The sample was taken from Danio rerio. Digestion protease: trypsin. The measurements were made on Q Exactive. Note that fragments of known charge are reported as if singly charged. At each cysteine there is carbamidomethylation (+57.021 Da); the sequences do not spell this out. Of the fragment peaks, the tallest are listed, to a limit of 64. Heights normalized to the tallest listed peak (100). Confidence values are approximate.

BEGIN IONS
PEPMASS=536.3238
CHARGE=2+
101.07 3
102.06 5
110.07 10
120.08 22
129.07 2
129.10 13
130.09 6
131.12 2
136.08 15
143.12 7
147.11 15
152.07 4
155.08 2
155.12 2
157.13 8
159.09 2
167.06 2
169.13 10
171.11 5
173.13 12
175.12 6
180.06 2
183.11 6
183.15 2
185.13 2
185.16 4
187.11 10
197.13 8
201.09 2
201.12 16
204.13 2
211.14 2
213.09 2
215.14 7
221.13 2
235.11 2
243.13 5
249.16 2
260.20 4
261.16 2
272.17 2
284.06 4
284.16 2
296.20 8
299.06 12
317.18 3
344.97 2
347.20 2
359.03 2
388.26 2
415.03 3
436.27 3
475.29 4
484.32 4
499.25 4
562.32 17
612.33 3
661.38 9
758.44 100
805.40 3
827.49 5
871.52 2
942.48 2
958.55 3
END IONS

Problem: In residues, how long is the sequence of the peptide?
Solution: A total of 11 residues.

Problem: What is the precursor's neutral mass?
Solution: 1070.633 Da; that is (m/z − 1.00728) times 2.

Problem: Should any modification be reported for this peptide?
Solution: Nope.

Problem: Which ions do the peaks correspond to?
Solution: {"147.11": "y1+ +K", "260.20": "y2+ +L", "388.26": "y4+ +GA", "475.29": "y5+ +S", "562.32": "y6+ +S", "661.38": "y7+ +V", "758.44": "y8+ +P", "871.52": "y9+ +L", "436.27": "y9++", "958.55": "y10+ +S", "201.12": "b2+ +LS", "129.10": "y1-H2O+", "130.09": "y1-NH3+", "183.11": "b2-H2O+", "296.20": "b3-H2O+", "173.13": "a2+", "101.07": "internal GA-CO", "129.07": "internal GA", "157.13": "internal AL-CO", "169.13": "internal PV-CO", "183.15": "internal LP-CO", "185.13": "internal AL", "187.11": "internal VS", "197.13": "internal PV", "211.14": "internal LP", "284.16": "internal PVS", "499.25": "internal PVSSGA"}

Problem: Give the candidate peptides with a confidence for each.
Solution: LSLPVSSGALK (0.99)